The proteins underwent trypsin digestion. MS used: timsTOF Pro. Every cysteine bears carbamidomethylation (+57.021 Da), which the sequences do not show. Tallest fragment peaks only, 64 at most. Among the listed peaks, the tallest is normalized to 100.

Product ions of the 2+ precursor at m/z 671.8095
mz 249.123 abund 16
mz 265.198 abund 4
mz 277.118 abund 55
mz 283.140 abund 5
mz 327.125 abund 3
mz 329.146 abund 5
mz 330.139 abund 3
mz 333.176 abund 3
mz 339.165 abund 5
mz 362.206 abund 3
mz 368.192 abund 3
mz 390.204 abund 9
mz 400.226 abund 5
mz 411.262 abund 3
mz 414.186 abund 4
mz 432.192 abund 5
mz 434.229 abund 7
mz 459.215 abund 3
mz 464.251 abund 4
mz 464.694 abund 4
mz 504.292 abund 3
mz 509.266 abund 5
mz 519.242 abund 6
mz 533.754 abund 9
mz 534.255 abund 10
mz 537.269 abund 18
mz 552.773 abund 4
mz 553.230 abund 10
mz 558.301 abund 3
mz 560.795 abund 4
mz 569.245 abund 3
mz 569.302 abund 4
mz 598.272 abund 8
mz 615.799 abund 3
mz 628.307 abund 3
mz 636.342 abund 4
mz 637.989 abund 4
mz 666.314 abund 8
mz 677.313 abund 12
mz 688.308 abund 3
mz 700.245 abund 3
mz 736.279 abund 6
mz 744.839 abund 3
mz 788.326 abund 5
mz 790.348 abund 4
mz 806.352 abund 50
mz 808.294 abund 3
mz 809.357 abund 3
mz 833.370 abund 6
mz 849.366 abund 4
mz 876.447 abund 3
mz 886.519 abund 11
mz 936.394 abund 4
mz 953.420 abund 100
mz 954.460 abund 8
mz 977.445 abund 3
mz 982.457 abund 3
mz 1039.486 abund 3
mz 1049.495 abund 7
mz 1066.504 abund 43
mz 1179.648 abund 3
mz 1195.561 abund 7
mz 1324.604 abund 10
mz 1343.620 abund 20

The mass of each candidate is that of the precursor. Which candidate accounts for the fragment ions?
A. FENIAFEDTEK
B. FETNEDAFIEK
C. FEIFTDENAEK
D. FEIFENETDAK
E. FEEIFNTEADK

D, namely FEIFENETDAK. b and y ions that find a matching peak: 5 for A, 6 for B, 9 for C, 14 for D and 10 for E.

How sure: confident
Assignments: 249.123 a2, 277.118 b2, 333.176 y3, 339.165 y6^2+, 362.206 a3, 390.204 b3, 434.229 y4, 519.242 EIFE internal, 533.754 y9^2+, 534.255 y9^2+ isotope, 537.269 b4, 598.272 y10^2+, 666.314 b5, 677.313 y6, 806.352 y7, 936.394 y8-17, 953.420 y8, 1049.495 y9-17, 1066.504 y9, 1195.561 y10